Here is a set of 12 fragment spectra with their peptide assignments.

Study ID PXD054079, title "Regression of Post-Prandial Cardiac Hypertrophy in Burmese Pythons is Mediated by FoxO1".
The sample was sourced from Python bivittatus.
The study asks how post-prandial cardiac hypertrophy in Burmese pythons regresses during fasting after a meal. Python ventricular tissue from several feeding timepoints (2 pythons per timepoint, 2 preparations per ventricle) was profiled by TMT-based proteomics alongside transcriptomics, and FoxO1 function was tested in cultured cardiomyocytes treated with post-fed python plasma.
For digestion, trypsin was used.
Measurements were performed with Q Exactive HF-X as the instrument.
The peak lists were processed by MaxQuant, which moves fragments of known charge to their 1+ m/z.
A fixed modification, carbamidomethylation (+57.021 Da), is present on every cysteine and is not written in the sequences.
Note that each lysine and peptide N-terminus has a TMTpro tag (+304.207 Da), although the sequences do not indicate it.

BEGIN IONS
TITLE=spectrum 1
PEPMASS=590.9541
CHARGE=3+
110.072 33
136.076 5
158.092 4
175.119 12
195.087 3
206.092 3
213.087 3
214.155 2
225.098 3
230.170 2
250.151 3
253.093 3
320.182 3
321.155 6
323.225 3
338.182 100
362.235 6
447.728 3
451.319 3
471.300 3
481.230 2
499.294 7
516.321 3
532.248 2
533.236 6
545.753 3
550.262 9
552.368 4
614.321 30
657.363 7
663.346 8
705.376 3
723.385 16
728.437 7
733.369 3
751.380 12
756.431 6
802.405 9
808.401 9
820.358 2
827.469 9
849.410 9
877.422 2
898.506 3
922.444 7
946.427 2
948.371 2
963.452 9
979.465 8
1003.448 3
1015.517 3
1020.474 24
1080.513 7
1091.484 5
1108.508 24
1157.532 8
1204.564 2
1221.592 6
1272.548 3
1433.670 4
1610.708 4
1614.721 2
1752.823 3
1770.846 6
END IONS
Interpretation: GHDHGNGELPDYR, firm, 99%
Protein match: NADH dehydrogenase [ubiquinone] 1 beta subcomplex subunit 3 (NDUFB3, A0A9F2KVY0)
Residues: 2-14
Matched peaks: 338.182 = y2 | 110.072 = H immonium | 614.321 = b3 | 1020.474 = y9 | 1108.508 = b8 | 723.385 = a4 | 175.119 = y1 | 751.380 = b4 | 808.401 = b5 | 849.410 = y7 | 963.452 = y8 | 550.262 = y4 | 979.465 = b7 | 1157.532 = y10 | 663.346 = y5 | 922.444 = b6 | 499.294 = b2 | 1080.513 = a8 | 533.236 = y4-NH3 | 321.155 = y2-NH3 | 1221.592 = b9 | 1770.846 = p | 362.235 = b1 | 136.076 = Y immonium | 1091.484 = b8-NH3 | 158.092 = y1-NH3 | 1433.670 = b11 | 213.087 = PD internal | 471.300 = a2 | 545.753 = b8-H2O^2 | 253.093 = HD internal | 225.098 = HD-CO internal | 1272.548 = y11 | 733.369 = b4-H2O | 1003.448 = y9-NH3 | 195.087 = HG internal | 250.151 = b2^2 | 532.248 = y4-H2O | 946.427 = y8-NH3 | 1204.564 = b9-NH3 | 481.230 = b7-H2O^2

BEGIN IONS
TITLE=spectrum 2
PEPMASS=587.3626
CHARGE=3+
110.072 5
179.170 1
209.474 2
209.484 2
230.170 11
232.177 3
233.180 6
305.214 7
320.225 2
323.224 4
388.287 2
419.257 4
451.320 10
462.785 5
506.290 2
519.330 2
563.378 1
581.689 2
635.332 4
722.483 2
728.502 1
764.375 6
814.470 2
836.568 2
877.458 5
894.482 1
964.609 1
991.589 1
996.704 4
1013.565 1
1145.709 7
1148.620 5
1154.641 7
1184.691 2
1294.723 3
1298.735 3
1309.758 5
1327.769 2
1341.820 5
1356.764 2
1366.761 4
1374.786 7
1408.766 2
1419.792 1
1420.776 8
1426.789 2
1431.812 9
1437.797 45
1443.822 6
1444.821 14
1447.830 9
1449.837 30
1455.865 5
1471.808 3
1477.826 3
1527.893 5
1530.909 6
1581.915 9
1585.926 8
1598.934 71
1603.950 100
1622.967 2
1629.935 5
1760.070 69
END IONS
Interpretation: NSEELKK, good, 90%
Matched peaks: 1760.070 = p | 451.320 = y1 | 305.214 = tag ion | 764.375 = b4 | 1341.820 = y6 | 877.458 = b5 | 1309.758 = b6 | 419.257 = b1 | 635.332 = b3 | 996.704 = y3 | 581.689 = p-NH3^3 | 506.290 = b2 | 563.378 = y4^2

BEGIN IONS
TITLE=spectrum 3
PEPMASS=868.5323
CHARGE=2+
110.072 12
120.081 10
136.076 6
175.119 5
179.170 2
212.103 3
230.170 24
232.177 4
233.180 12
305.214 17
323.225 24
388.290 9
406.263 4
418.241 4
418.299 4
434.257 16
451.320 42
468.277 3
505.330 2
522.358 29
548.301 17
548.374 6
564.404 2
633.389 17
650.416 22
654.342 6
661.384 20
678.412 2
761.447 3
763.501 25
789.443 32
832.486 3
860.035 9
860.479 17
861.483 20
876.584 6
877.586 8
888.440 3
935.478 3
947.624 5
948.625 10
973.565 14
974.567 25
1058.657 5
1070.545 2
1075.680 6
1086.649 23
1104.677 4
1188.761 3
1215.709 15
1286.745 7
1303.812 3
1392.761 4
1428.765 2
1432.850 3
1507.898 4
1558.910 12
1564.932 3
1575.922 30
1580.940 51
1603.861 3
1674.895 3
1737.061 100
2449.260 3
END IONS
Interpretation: ENLQALLQAK, firm, 99%
Protein match: Ankycorbin isoform X1 (RAI14, A0A9F2WDZ8)
Residues: 840-849
Matched peaks: 451.320 = y1 | 789.443 = b4 | 522.358 = y2 | 763.501 = y4 | 1086.649 = b7 | 650.416 = y3 | 661.384 = b3 | 548.301 = b2 | 860.479 = b5 | 633.389 = a3 | 305.214 = tag ion | 434.257 = b1 | 973.565 = b6 | 876.584 = y5 | 1075.680 = y7 | 947.624 = y6 | 1058.657 = y7-NH3 | 406.263 = a1 | 761.447 = a4 | 832.486 = a5 | 1188.761 = y8 | 505.330 = y2-NH3

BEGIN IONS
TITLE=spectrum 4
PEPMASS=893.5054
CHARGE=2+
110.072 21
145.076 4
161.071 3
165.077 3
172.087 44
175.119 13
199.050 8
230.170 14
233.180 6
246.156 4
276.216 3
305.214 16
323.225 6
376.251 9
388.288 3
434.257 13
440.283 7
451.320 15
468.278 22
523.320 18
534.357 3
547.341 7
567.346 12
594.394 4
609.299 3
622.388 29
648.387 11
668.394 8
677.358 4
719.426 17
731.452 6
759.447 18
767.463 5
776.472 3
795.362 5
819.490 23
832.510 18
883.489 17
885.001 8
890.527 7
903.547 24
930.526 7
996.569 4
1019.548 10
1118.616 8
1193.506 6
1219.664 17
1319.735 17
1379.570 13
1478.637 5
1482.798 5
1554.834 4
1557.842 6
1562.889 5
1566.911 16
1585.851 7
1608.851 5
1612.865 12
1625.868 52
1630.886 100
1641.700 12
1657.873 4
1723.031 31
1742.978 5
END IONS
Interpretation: YVTVQTISGTGSLR, good, 90%
Protein match: Aspartate aminotransferase (GOT2, A0A9F2R7H5)
Residues: 120-133
Matched peaks: 468.278 = b1 | 1219.664 = y12 | 305.214 = tag ion | 175.119 = y1 | 567.346 = b2 | 1019.548 = y10 | 668.394 = b3 | 1118.616 = y11 | 440.283 = a1 | 767.463 = b4 | 996.569 = b6 | 677.358 = y7

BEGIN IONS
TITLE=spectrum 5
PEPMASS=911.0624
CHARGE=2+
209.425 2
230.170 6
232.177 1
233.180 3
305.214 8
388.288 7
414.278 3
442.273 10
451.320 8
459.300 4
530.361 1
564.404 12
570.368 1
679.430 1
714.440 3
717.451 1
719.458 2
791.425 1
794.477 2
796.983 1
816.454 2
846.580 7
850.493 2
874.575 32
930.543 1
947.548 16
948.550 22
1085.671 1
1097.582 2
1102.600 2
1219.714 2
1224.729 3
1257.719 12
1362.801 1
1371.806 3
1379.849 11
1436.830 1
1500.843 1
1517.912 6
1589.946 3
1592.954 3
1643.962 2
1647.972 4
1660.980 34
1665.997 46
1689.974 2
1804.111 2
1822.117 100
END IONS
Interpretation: HKPGGGDIK, firm, 99%
Protein match: Microtubule-associated protein (MAP4, A0A9F5IVT9)
Residues: 2523-2531
Matched peaks: 874.575 = b2 | 947.548 = y7 | 564.404 = y2 | 1257.719 = b7 | 1379.849 = y8 | 442.273 = b1 | 451.320 = y1 | 305.214 = tag ion | 846.580 = a2 | 414.278 = a1 | 850.493 = y6 | 1085.671 = b5 | 679.430 = y3

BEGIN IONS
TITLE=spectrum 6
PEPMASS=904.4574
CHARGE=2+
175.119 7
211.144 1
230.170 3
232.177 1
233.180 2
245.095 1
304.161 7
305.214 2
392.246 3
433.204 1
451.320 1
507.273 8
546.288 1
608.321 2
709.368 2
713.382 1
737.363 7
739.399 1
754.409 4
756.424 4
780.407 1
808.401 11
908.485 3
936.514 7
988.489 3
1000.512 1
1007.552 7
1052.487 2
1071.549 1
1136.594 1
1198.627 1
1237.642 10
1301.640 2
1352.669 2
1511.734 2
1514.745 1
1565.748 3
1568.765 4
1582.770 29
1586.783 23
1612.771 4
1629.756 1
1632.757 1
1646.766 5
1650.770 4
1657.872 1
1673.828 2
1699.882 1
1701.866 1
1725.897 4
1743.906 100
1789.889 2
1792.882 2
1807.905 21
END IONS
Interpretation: SDTEAPM(ox)PLIEER, firm, 99%
Protein match: Queuosine 5'-phosphate N-glycosylase/hydrolase (CUNH9orf64, A0A9F2WFL8)
Residues: 136-148
Matched peaks: 1807.905 = p | 808.401 = b5 | 1237.642 = y11-CH4SO | 507.273 = b2 | 175.119 = y1 | 1007.552 = y9-CH4SO | 304.161 = y2 | 737.363 = b4 | 936.514 = y8-CH4SO | 756.424 = y6 | 988.489 = b7-CH4SO | 392.246 = b1 | 1352.669 = y12-CH4SO | 305.214 = tag ion | 1052.487 = b7 | 709.368 = a4 | 608.321 = b3 | 1301.640 = y11 | 1136.594 = y10-CH4SO | 1000.512 = y8 | 780.407 = a5 | 433.204 = y3 | 546.288 = y4 | 1071.549 = y9 | 1198.627 = b9-CH4SO | 739.399 = y6-NH3

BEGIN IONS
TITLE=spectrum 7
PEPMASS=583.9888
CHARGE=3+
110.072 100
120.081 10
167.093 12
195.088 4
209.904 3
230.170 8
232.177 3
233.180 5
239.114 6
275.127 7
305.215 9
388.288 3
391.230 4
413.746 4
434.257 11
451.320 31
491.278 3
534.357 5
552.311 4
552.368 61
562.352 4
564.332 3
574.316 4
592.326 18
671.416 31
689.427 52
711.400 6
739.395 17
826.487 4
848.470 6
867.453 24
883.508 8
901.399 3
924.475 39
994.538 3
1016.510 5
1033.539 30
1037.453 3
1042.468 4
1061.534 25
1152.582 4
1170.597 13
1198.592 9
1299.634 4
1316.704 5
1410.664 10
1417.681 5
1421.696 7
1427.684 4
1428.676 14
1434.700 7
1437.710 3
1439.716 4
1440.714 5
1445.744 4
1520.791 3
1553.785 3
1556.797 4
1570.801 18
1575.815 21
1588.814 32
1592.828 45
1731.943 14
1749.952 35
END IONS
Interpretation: EGTFQGHHTK, firm, 99%
Protein match: Cytochrome c oxidase subunit 3 (R9UE83)
Residues: 64-73
Matched peaks: 110.072 = H immonium | 552.368 = y2 | 689.427 = y3 | 924.475 = b6 | 1749.952 = p | 671.416 = y3-H2O | 451.320 = y1 | 1033.539 = a7 | 1061.534 = b7 | 867.453 = b5 | 592.326 = b3 | 739.395 = b4 | 1170.597 = a8 | 167.093 = GH-CO internal | 434.257 = b1 | 120.081 = F immonium | 1198.592 = b8 | 305.215 = tag ion | 883.508 = y5 | 275.127 = HH internal | 711.400 = a4 | 239.114 = HT internal | 1316.704 = y9 | 534.357 = y2-H2O | 826.487 = y4 | 574.316 = b3-H2O | 1299.634 = b9 | 413.746 = y4^2 | 195.088 = GH internal | 564.332 = a3 | 994.538 = y6-NH3 | 491.278 = b2

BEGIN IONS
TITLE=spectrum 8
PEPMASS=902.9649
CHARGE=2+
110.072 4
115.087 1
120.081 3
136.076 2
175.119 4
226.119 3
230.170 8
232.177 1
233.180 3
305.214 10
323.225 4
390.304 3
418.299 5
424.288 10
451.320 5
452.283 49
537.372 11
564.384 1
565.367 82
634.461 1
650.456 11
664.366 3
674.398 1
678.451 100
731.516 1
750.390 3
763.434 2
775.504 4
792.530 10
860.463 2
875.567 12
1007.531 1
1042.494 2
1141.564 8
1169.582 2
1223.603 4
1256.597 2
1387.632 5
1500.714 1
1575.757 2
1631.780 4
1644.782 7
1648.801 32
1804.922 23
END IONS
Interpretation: IMDVYENLYQGR, good, 90%
Protein match: non-specific serine/threonine protein kinase (MAPKAPK2, A0A9F2WEH1)
Residues: 27-38
Matched peaks: 1804.922 = p | 305.214 = tag ion | 1141.564 = y9 | 418.299 = b1 | 1387.632 = y11 | 175.119 = y1 | 664.366 = b3 | 750.390 = y6 | 390.304 = a1 | 136.076 = Y immonium | 763.434 = b4 | 1042.494 = y8 | 1169.582 = b7 | 1256.597 = y10

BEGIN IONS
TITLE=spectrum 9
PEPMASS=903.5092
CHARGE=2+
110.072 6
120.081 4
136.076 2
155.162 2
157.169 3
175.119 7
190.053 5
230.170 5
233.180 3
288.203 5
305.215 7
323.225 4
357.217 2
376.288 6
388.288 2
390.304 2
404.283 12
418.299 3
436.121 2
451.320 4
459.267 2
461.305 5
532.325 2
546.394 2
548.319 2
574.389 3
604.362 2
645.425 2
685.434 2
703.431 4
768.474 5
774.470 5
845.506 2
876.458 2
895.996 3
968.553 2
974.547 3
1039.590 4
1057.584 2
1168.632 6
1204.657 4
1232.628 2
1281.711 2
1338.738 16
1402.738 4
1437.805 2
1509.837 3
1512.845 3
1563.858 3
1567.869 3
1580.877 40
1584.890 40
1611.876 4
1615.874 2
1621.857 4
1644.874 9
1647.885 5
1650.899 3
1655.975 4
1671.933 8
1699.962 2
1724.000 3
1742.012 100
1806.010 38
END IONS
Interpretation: VGIEAAEM(ox)LLGNLR, good, 90%
Protein match: RNA 3'-terminal phosphate cyclase (RTCA, A0A9F2KTB3)
Residues: 268-281
Matched peaks: 1806.010 = p | 1338.738 = y13-CH4SO | 404.283 = b1 | 175.119 = y1 | 305.215 = tag ion | 376.288 = a1 | 1168.632 = y11-CH4SO | 288.203 = y2 | 461.305 = b2 | 774.470 = b5 | 768.474 = y7-CH4SO | 1039.590 = y10-CH4SO | 703.431 = b4 | 1402.738 = y13 | 974.547 = b7 | 574.389 = b3 | 845.506 = b6 | 459.267 = y4 | 968.553 = y9-CH4SO | 546.394 = a3 | 685.434 = y6 | 1281.711 = y12-CH4SO | 1057.584 = b8-CH4SO | 1232.628 = y11

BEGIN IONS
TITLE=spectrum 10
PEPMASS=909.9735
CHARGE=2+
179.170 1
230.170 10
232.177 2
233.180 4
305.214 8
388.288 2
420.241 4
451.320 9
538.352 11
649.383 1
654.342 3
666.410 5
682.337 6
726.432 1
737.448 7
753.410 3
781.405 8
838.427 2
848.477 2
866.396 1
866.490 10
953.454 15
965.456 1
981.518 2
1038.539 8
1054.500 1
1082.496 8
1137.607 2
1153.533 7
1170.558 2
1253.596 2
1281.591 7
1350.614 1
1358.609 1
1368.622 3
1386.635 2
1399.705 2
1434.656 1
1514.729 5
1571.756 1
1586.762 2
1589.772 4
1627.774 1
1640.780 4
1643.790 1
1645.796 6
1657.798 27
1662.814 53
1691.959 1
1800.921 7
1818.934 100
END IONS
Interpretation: DGEEMVQSTSK, good, 90%
Protein match: EIF-2-alpha kinase activator GCN1 (GCN1, A0A9F2WDM8)
Residues: 2643-2653
Matched peaks: 1818.934 = p | 538.352 = y2 | 451.320 = y1 | 305.214 = tag ion | 1281.591 = b9 | 420.241 = b1 | 1368.622 = b10 | 1399.705 = y10 | 1253.596 = a9 | 1350.614 = b10-H2O | 965.456 = b6 | 726.432 = y4 | 866.396 = b5

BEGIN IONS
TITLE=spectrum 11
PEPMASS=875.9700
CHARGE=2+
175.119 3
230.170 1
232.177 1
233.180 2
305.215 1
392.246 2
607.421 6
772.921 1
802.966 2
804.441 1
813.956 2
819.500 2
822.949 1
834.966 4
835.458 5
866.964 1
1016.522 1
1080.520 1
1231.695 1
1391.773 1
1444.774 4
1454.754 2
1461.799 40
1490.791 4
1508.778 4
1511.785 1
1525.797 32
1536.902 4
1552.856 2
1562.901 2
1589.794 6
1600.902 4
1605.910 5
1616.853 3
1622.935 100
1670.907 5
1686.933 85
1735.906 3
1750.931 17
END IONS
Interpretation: SSM(ox)LEM(ox)EKR, good, 90%
Protein match: Protein phosphatase 1 regulatory subunit (PPP1R12B, A0A9F5N2M2)
Residues: 982-990
Matched peaks: 1750.931 = p | 607.421 = y2 | 175.119 = y1 | 819.500 = y4-CH4SO | 392.246 = b1 | 305.215 = tag ion | 866.964 = p-H2O^2 | 1080.520 = b7-CH4SO | 804.441 = b5-CH4SO

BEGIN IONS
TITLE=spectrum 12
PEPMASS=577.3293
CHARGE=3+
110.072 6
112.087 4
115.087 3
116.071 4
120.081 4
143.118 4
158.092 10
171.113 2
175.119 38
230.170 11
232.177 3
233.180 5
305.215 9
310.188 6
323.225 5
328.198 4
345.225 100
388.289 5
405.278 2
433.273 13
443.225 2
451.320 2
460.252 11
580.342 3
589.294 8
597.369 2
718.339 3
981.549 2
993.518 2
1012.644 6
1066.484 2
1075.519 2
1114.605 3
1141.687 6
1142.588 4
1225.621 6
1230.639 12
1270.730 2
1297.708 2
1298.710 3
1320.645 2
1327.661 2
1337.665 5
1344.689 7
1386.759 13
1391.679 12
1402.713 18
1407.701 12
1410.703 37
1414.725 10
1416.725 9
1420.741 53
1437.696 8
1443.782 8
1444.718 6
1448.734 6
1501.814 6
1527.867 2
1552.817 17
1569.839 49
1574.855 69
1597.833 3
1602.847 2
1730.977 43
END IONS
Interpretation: QFKEEDGLR, firm, 99%
Protein match: Vesicle-associated membrane protein-associated protein B (LOC103066785, A0A9F2R6D1)
Residues: 118-126
Matched peaks: 345.225 = y3 | 175.119 = y1 | 433.273 = b1 | 460.252 = y4 | 158.092 = y1-NH3 | 305.215 = tag ion | 589.294 = y5 | 1012.644 = b3 | 1141.687 = b4 | 120.081 = F immonium | 112.087 = R-NH3 immonium | 328.198 = y3-NH3 | 718.339 = y6 | 580.342 = b2 | 1298.710 = y8 isotope | 1297.708 = y8 | 1270.730 = b5 | 443.225 = y4-NH3 | 405.278 = a1